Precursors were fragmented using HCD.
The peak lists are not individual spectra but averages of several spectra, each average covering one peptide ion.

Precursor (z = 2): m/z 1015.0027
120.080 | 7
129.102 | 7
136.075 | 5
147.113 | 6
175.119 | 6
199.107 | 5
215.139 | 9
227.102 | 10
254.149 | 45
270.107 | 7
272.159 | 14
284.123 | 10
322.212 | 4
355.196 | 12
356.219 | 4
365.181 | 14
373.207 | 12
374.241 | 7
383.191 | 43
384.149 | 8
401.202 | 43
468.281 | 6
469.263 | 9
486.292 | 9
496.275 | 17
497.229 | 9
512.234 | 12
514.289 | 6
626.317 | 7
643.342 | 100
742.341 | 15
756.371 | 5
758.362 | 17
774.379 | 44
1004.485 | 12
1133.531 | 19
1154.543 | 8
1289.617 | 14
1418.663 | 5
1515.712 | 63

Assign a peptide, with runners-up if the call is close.
1. GTIELPEGVEMVMPGDNIK (99%)

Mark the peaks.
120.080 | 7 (n/a)
129.102 | 7 (y_1-H2O)
136.075 | 5 (n/a)
147.113 | 6 (y_1)
175.119 | 6 (n/a)
199.107 | 5 (int PE-CO)
215.139 | 9 (int TI)
227.102 | 10 (int PE)
254.149 | 45 (b_3-H2O)
270.107 | 7 (int PGD)
272.159 | 14 (b_3)
284.123 | 10 (int PEG)
322.212 | 4 (n/a)
355.196 | 12 (n/a)
356.219 | 4 (int IEL)
365.181 | 14 (n/a)
373.207 | 12 (a_4)
374.241 | 7 (y_3)
383.191 | 43 (b_4-H2O)
384.149 | 8 (int PGDN)
401.202 | 43 (b_4)
468.281 | 6 (n/a)
469.263 | 9 (n/a)
486.292 | 9 (a_5)
496.275 | 17 (b_5-H2O)
497.229 | 9 (int PGDNI)
512.234 | 12 (int PEGVE)
514.289 | 6 (b_5)
626.317 | 7 (y_6-NH3)
643.342 | 100 (y_6)
742.341 | 15 (n/a)
756.371 | 5 (y_7-H2O)
758.362 | 17 (y_14++)
774.379 | 44 (y_7)
1004.485 | 12 (y_9)
1133.531 | 19 (y_10)
1154.543 | 8 (n/a)
1289.617 | 14 (y_12)
1418.663 | 5 (y_13)
1515.712 | 63 (y_14)

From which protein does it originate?
Elongation factor Tu 2 (tufB, P0CE48), residues 340 to 358 (not unique: other genes encoding it, 1).

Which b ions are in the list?
b3, b4 and b5.

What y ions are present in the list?
y1, y3, y6, y7, y9, y10, y12, y13 and y14.